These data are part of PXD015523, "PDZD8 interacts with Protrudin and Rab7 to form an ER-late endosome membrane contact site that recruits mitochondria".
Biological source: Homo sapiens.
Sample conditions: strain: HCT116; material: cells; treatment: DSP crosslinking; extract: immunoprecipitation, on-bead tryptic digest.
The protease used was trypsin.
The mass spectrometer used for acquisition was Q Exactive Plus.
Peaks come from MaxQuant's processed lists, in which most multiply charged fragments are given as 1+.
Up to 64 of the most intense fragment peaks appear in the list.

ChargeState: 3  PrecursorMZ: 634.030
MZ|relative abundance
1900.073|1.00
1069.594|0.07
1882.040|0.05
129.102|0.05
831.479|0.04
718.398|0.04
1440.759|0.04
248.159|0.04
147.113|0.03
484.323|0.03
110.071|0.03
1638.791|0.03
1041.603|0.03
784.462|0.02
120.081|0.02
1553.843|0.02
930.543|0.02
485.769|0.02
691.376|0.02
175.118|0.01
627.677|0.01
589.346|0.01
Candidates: {"TRLIKGDGEVLEEIVTK": 0.99}
Monoisotopic mass: 1899.0677 Da
Explained intensity: 89%
Cleavages seen: 10 of 16
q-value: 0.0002
Source protein: ADP-ribosylation factor-like protein 6-interacting protein 4 (ARL6IP4, Q66PJ3)
Protein positions: 195-211
Taxon: Homo sapiens
What each peak is:
129.102	y1-H2O
147.113	y1
248.159	y2
484.323	b4
485.769	b9^2
589.346	y5
718.398	y6
784.462	b7
831.479	y7
930.543	y8
1041.603	a10
1069.594	b10
1440.759	b13
1553.843	b14
1900.073	prec